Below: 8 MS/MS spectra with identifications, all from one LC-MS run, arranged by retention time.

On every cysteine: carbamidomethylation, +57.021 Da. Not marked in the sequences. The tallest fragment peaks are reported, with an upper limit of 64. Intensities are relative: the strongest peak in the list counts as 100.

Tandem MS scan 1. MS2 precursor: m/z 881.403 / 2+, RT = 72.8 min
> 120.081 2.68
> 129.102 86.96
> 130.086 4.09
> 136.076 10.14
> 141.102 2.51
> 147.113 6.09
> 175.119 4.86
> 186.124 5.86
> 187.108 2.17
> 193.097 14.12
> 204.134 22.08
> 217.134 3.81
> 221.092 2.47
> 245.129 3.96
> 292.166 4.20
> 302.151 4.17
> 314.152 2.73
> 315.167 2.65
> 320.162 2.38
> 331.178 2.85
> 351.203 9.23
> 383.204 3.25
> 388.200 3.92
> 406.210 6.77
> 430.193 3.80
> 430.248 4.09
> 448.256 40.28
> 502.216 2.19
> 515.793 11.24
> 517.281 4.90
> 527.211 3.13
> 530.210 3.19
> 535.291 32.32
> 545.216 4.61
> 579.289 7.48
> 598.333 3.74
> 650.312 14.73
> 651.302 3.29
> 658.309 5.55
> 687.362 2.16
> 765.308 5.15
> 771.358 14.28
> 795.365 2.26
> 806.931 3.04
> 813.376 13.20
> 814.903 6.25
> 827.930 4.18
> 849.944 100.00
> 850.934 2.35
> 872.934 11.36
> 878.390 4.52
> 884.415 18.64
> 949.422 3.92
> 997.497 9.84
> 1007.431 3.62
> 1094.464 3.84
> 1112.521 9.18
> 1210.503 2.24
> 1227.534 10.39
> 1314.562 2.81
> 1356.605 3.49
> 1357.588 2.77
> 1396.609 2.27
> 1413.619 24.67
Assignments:
y(1) +K 147.113
y(2) +G 204.134
y(3) +F 351.203
y(4) +P 448.256
y(5) +S 535.291
y(6) +D 650.312
y(7) +Y 813.376
y(8) +A 884.415
y(9) +I 997.497
y(10) +D 1112.521
y(12) +ED 1356.605
y(13) +G 1413.619
y(14)++ +K 771.358
b(2) +GY 221.092
b(4) +KG 406.210
b(7) +EDD 765.308
b(8) +I 878.390
b(9) +A 949.422
b(11) +YD 1227.534
b(12) +S 1314.562
y(1)-H2O 129.102
y(1)-NH3 130.086
y(2)-H2O 186.124
y(2)-NH3 187.108
y(4)-H2O 430.248
y(5)-H2O 517.281
y(7)-H2O 795.365
y(13)-NH3 1396.609
b(3)-H2O 331.178
b(4)-H2O 388.200
b(10)-H2O 1094.464
b(11)-NH3 1210.503
a(2) 193.097
int PF-CO 217.134
int PF 245.129
int YK 292.166
int PFG 302.151
int KGE 315.167
int KGED 430.193
Imm-F 120.081
Imm-Y 136.076
Ranked matches:
- GYKGEDDIAYDSPFGK, high, 99%

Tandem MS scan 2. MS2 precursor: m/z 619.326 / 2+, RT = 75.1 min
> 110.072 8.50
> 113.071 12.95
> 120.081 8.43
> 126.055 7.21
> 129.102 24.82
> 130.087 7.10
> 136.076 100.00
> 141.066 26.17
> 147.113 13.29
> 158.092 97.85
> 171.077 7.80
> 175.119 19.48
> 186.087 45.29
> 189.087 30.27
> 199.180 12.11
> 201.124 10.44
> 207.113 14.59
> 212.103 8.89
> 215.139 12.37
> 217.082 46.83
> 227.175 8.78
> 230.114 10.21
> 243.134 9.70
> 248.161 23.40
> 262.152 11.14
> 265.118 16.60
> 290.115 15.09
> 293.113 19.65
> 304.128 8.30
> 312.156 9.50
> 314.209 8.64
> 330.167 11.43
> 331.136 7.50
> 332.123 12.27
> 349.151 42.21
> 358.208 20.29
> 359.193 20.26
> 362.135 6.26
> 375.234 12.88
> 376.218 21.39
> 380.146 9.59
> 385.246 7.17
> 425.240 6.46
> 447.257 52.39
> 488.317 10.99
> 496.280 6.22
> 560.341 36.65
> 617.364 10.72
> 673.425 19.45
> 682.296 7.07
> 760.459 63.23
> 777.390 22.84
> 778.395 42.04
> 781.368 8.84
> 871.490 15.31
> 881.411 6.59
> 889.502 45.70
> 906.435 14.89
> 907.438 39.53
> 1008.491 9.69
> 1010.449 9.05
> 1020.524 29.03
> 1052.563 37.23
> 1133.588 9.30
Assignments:
y(1) +K 147.113
y(2) +T 248.161
y(3) +Q 376.218
y(4) +A 447.257
y(5) +L 560.341
y(6) +L 673.425
y(7) +S 760.459
y(8) +E 889.502
y(9) +Y 1052.563
b(2) +NA 186.087
b(3) +Y 349.151
y(1)-H2O 129.102
y(1)-NH3 130.087
y(3)-H2O 358.208
y(3)-NH3 359.193
y(8)-H2O 871.490
b(3)-NH3 332.123
a(2) 158.092
int LL-CO 199.180
int SL 201.124
int QT-H2O 212.103
int LL 227.175
int QT 230.114
int YE-CO 265.118
int YE 293.113
int SLL 314.209
int YES-H2O 362.135
int YES 380.146
int SLLA 385.246
Imm-Y 136.076
Ranked matches:
- NAYESLLAQTK, high, 99%
Apparently also in the isolation window: SELECEILSR [z=2] - y(1) 175.119, b(2) 217.082, y(2) 262.152, b(3) 330.167, y(3) 375.234, y(4) 488.317, y(5) 617.364, y(6) 777.390, y(7) 906.435

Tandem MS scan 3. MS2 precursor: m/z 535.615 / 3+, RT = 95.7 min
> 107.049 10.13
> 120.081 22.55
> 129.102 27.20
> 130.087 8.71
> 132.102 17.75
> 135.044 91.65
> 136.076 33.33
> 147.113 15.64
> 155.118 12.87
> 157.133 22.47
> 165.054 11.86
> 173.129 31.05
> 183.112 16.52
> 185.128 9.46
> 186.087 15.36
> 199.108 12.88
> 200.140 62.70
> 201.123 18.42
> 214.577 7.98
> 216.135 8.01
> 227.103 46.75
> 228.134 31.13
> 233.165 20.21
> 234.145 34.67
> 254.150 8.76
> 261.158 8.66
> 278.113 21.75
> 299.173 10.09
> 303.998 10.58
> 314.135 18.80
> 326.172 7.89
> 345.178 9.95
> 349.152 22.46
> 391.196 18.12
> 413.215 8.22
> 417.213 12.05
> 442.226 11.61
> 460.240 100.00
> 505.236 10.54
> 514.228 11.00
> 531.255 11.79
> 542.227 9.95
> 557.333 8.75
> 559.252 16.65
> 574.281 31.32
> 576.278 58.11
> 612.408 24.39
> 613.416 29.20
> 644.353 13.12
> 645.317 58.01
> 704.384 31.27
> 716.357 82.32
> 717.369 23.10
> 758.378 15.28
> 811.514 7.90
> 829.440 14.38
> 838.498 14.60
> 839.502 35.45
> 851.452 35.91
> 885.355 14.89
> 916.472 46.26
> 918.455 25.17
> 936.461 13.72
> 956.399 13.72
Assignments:
y(1) +K 147.113
y(2) +S 234.145
y(4) +PE 460.240
y(5) +N 574.281
y(6) +A 645.317
y(7) +A 716.357
y(8) +L 829.440
y(9) +S 916.472
b(2) +NL 228.134
b(3) +Y 391.196
b(4) +N 505.236
b(5) +A 576.278
y(1)-H2O 129.102
y(1)-NH3 130.087
y(2)-H2O 216.135
y(3)-H2O 345.178
y(4)-H2O 442.226
b(5)-NH3 559.252
b(7)-H2O 758.378
a(2) 200.140
int AI-CO 157.133
int IS-CO 173.129
int IS-H2O 183.112
int AI 185.128
int NA 186.087
int PE-CO 199.108
int IS 201.123
int PE 227.103
int YN 278.113
int NAI 299.173
int PES 314.135
int YNA 349.152
Imm-Y 136.076
Ranked matches:
- NLYNAISLAANPESK, high, 99%

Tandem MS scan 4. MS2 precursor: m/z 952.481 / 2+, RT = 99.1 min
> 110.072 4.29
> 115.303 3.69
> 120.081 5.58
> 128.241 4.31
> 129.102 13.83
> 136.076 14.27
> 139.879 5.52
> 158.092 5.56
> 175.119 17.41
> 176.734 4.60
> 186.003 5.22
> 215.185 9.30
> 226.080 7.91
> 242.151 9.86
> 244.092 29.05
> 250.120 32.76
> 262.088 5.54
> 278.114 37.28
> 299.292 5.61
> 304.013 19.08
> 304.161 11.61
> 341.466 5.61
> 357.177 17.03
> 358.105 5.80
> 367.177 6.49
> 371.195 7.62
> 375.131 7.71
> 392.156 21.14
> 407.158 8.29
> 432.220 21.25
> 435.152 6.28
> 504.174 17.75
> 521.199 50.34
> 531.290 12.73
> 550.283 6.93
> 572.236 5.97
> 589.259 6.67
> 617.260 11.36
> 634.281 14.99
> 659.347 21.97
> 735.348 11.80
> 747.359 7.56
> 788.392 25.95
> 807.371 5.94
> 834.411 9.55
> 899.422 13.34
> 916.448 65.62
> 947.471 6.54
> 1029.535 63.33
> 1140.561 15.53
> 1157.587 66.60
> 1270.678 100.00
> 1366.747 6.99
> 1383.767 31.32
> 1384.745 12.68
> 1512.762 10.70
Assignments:
y(1) +R 175.119
y(2) +E 304.161
y(3) +Q 432.220
y(4) +V 531.290
y(5) +Q 659.347
y(6) +E 788.392
y(7) +Q 916.448
y(8) +I 1029.535
y(9) +Q 1157.587
y(10) +L 1270.678
y(11) +I 1383.767
b(2) +NY 278.114
b(3) +N 392.156
b(4) +E 521.199
b(5) +I 634.281
b(6) +L 747.359
y(1)-NH3 158.092
y(7)-NH3 899.422
y(9)-NH3 1140.561
y(11)-NH3 1366.747
b(3)-NH3 375.131
b(4)-NH3 504.174
b(5)-NH3 617.260
a(2) 250.120
int NE-H2O 226.080
int LQ 242.151
int NE 244.092
int NEI 357.177
int IQE 371.195
int YNE 407.158
Imm-Y 136.076
Ranked matches:
- NYNEILQIQEQVQER, high, 99%

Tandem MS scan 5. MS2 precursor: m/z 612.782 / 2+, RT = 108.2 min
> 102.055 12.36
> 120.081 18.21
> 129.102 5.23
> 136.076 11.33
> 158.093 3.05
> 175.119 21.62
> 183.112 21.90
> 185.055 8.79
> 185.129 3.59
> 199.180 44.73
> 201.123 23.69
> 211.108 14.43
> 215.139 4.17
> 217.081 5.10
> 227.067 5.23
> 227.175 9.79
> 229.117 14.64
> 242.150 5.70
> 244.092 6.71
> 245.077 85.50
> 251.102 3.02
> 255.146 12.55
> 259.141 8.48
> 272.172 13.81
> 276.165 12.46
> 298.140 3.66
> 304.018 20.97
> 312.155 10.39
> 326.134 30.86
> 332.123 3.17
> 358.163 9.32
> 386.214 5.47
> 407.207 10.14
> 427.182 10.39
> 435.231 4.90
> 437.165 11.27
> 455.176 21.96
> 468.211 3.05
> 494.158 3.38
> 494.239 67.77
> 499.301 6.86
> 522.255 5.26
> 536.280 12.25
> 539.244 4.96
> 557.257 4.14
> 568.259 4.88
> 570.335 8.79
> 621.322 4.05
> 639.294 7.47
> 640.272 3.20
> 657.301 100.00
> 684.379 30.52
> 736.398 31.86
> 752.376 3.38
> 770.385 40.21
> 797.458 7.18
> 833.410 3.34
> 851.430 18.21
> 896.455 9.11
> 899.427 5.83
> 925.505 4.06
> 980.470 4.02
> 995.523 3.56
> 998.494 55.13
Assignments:
y(1) +R 175.119
y(2) +T 276.165
y(3) +M 407.207
y(4) +S 494.239
y(5) +Y 657.301
y(6) +L 770.385
y(7) +E 899.427
b(2) +[-17.0265]-QV 211.108
b(3) +D 326.134
b(4) +E 455.176
b(5) +L 568.259
y(1)-NH3 158.093
y(2)-NH3 259.141
y(5)-H2O 639.294
y(5)-NH3 640.272
y(6)-H2O 752.376
b(4)-H2O 437.165
a(2) 183.112
a(3) 298.140
a(4) 427.182
int YS 251.102
Imm-E 102.055
Imm-Y 136.076
Ranked matches:
- [-17.0265]-QVDELYSMTR, high, 99%
Apparently also in the isolation window: EDLQALQDQINAINPR [z=3] - b(2) 245.077, y(2) 272.172, b(3) 358.163, y(3) 386.214, y(4) 499.301, b(5) 557.257, y(5) 570.335, y(6) 684.379, y(7) 797.458

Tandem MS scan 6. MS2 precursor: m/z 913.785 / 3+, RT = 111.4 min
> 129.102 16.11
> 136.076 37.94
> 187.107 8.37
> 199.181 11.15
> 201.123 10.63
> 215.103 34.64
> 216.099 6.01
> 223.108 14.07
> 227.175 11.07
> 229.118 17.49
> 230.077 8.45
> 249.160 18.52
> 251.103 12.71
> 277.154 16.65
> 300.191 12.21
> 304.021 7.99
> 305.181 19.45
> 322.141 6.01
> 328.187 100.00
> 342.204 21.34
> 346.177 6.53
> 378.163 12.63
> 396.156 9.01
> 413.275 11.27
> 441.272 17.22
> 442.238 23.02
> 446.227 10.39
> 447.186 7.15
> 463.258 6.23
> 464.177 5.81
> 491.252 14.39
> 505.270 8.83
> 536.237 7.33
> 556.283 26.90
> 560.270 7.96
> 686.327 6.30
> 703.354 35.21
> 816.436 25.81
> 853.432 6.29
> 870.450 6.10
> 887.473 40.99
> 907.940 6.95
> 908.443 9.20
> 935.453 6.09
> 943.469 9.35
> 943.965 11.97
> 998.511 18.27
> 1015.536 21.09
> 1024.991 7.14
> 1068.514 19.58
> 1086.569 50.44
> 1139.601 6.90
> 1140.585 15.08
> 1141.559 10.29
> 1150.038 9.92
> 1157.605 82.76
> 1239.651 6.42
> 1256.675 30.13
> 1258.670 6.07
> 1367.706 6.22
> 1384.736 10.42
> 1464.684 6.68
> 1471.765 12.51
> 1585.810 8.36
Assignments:
y(3) +GTK 305.181
y(4) +H 442.238
y(5) +N 556.283
y(6) +F 703.354
y(7) +L 816.436
y(8) +A 887.473
y(9) +Q 1015.536
y(10) +A 1086.569
y(11) +A 1157.605
y(12) +V 1256.675
y(13) +Q 1384.736
y(14) +S 1471.765
y(15) +N 1585.810
y(17)++ +ND 907.940
y(18)++ +A 943.469
y(19)++ +Y 1024.991
y(20)++ +S 1068.514
y(21)++ +Y 1150.038
b(2) +VD 215.103
b(3) +I 328.187
b(4) +L 441.272
y(1)-H2O 129.102
y(6)-NH3 686.327
y(8)-NH3 870.450
y(9)-NH3 998.511
y(11)-H2O 1139.601
y(11)-NH3 1140.585
y(12)-NH3 1239.651
y(13)-NH3 1367.706
a(2) 187.107
a(3) 300.191
a(4) 413.275
int IL-CO 199.181
int DI-CO 201.123
int SQ 216.099
int YS-CO 223.108
int IL 227.175
int DI 229.118
int ND 230.077
int LY-CO 249.160
int YS 251.103
int LY 277.154
int SYA 322.141
int DIL 342.204
int YAND 464.177
int DILY 505.270
Imm-Y 136.076
y(17)++ isotope 908.443
y(18)++ isotope 943.965
Ranked matches:
- VDILYSYANDNSQVAAQALFNHGTK, high, 99%

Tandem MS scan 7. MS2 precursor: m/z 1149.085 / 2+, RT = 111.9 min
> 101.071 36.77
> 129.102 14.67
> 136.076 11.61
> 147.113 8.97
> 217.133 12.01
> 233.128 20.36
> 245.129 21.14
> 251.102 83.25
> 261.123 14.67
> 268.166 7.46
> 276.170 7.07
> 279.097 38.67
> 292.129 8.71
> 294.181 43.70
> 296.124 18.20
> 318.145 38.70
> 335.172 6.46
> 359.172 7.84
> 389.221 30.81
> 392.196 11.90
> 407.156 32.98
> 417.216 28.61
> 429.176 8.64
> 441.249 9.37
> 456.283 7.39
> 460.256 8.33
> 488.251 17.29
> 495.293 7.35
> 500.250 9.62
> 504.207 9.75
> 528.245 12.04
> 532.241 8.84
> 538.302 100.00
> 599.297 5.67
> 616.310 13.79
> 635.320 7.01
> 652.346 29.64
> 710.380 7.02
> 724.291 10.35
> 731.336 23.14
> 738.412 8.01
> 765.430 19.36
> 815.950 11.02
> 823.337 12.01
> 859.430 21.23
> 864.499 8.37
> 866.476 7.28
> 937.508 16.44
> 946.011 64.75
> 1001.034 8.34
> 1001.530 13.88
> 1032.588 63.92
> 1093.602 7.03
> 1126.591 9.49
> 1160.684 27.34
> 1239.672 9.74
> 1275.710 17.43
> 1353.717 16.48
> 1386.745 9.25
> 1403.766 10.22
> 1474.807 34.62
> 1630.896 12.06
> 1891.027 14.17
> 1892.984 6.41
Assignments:
y(1) +K 147.113
y(2) +F 294.181
y(3) +F 441.249
y(4) +P 538.302
y(5) +N 652.346
y(6) +L 765.430
y(7) +V 864.499
y(9) +PA 1032.588
y(10) +K 1160.684
y(11) +D 1275.710
y(12) +Q 1403.766
y(13) +A 1474.807
y(15) +GV 1630.896
y(15)++ 815.950
y(17) +PY 1891.027
y(17)++ 946.011
b(2) +DY 279.097
b(3) +Q 407.156
b(4) +P 504.207
b(6) +YG 724.291
y(1)-H2O 129.102
y(2)-H2O 276.170
y(5)-NH3 635.320
y(12)-NH3 1386.745
y(18)-H2O++ 1001.034
y(18)-NH3++ 1001.530
a(2) 251.102
int PF-CO 217.133
int PY-CO 233.128
int PF 245.129
int PY 261.123
int PAV 268.166
int YQ 292.129
int PYG 318.145
int NPF 359.172
int PFF 392.196
int PYGV 417.216
int PYGVA 488.251
int PAVLN 495.293
int PYGVAQ 616.310
Imm-Q 101.071
Imm-Y 136.076
Ranked matches:
- DYQPYGVAQDKPAVLNPFFK, high, 99%

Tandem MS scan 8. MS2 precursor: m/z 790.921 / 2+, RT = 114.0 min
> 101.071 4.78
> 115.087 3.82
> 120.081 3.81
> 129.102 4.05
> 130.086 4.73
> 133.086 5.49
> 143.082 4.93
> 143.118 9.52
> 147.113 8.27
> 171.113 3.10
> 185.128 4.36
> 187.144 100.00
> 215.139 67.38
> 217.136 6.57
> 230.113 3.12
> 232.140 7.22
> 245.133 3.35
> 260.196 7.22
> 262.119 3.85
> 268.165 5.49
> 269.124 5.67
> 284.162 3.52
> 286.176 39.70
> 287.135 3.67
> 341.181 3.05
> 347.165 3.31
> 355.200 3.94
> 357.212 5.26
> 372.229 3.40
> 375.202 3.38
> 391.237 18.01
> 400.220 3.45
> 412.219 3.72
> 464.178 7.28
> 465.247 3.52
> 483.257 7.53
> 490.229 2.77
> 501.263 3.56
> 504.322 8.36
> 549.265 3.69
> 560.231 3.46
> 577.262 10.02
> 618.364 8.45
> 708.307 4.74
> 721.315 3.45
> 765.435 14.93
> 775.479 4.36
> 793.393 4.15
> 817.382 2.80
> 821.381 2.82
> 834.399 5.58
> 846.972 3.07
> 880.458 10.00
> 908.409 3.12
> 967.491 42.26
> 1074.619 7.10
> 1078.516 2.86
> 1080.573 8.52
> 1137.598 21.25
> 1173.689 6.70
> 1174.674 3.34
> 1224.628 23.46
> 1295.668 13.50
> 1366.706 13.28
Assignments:
y(1) +K 147.113
y(2) +L 260.196
y(3) +M 391.237
y(4) +I 504.322
y(5) +N 618.364
y(6) +F 765.435
y(7) +D 880.458
y(8) +S 967.491
y(9) +I 1080.573
y(10) +G 1137.598
y(11) +S 1224.628
y(12) +A 1295.668
y(13) +A 1366.706
b(2) +TL 215.139
b(3) +A 286.176
b(4) +A 357.212
b(6) +SG 501.263
y(1)-H2O 129.102
y(1)-NH3 130.086
b(3)-H2O 268.165
b(6)-H2O 483.257
a(2) 187.144
int AA-CO 115.087
int AA 143.082
int GI-CO 143.118
int GI 171.113
int LA 185.128
int IM-CO 217.136
int AAS 230.113
int IM 245.133
int FN 262.119
int AASG 287.135
int FNI 375.202
int SDFN 464.178
int DFNI 490.229
Imm-F 120.081
Ranked matches:
- TLAASGISDFNIMLK, high, 99%

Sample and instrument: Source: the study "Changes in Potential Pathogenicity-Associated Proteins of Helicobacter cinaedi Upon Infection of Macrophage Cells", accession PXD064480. Species of origin: Helicobacter cinaedi CCUG 18818 = ATCC BAA-847. Bacterial cells lysed in SDS/urea, reduced with DTT, alkylated with iodoacetamide, trypsin digested, StageTip desalted; nanoLC on 50 cm C18 column, Q Exactive HF-X DDA top-15 HCD; Mascot and X! Tandem search. Sample conditions: strain: ATCC BAA-847. The peptides result from digestion with trypsin.